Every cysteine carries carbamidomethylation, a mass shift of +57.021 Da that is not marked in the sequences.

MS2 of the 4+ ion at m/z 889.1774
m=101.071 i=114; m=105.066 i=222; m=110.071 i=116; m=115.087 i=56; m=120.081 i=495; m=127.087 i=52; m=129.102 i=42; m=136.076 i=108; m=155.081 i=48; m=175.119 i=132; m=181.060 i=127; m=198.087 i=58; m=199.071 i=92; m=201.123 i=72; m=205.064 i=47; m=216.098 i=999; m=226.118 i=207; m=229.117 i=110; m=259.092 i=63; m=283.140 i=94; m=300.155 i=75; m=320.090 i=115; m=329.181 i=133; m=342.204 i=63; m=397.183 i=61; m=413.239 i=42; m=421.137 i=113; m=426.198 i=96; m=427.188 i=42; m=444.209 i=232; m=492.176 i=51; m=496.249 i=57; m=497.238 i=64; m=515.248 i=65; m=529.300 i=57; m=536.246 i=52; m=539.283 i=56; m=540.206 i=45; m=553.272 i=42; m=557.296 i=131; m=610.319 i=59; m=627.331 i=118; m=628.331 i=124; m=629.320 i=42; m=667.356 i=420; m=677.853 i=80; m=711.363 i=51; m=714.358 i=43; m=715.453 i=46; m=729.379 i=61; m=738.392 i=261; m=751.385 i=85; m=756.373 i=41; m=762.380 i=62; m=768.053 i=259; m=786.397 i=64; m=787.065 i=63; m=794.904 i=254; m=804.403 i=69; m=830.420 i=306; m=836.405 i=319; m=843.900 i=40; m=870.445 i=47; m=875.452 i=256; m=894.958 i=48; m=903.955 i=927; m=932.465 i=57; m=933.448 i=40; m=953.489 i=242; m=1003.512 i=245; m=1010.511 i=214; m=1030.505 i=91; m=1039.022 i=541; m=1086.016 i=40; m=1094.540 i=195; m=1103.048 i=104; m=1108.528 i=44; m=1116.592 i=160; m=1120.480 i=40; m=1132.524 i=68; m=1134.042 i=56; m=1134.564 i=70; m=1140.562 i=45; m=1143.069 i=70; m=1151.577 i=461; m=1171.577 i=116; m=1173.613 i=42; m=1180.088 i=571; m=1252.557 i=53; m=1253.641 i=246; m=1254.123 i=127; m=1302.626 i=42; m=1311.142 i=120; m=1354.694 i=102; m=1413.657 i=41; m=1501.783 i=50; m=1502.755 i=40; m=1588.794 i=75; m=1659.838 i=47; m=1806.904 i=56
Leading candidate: SQIDLATGM[Oxidation]DFGPQGNVFASFTHLQHAPFTFR
Chance of being right: 0.99
Modified residues: oxidation on M9
Chemical formula: C161H233N43O47S
Monoisotopic mass: 3552.6885 Da
Neutral mass: 3552.680 Da
What each peak is: 101.07: imm. Q; 110.07: imm. H; 120.08: imm. F; 127.09: internal-GP-CO; 155.08: internal-GP; 175.12: y1+; 198.09: b2-H2O+; 199.07: b2-NH3+; 201.12: internal-ID-CO; 205.06: internal-GM[Oxidation]; 216.10: b2+; 226.12: internal-PQ; 229.12: internal-ID; 283.14: internal-GPQ; 300.16: internal-DLA; 320.09: internal-GM[Oxidation]D; 329.18: b3+; 342.20: internal-IDL; 397.18: internal-PQGN; 413.24: internal-IDLA; 421.14: internal-TGM[Oxidation]D; 426.20: b4-H2O+; 444.21: b4+; 496.25: internal-PQGNV; 529.30: a5+; 539.28: b5-H2O+; 553.27: y4-NH3+; 557.30: b5+; 610.32: b6-H2O+; 627.33: y10++; 628.33: b6+; 667.36: y5+; 677.85: y11++; 711.36: b7-H2O+; 729.38: b7+; 738.39: y6+; 751.39: y12++; 768.05: y20+++; 786.40: b8+; 787.07: y21+++; 794.90: y13++; 830.42: y14++; 875.45: y7+; 894.96: y15-H2O++; 903.96: y15++; 953.49: y16++; 1003.51: y8+; 1010.51: y17++; 1030.51: y18-NH3++; 1039.02: y18++; 1094.54: y19-NH3++; 1103.05: y19++; 1116.59: y9+; 1143.07: y20-NH3++; 1151.58: y20++; 1171.58: y21-NH3++; 1180.09: y21++; 1252.56: b12+; 1253.64: y10+; 1302.63: y23-NH3++; 1311.14: y23++; 1354.69: y11+; 1413.66: b14-CH4SO+; 1588.79: y13+; 1659.84: y14+; 1806.90: y15+

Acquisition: The sample material stems from Aedes aegypti aegypti. Recorded for this sample: material: eggshell from mature ovarian follicles; extract: 6 M guanidine hydrochloride extraction, gel band; time: 4 days after blood meal. Digestion enzyme: trypsin. Instrument of acquisition: Q Exactive Plus.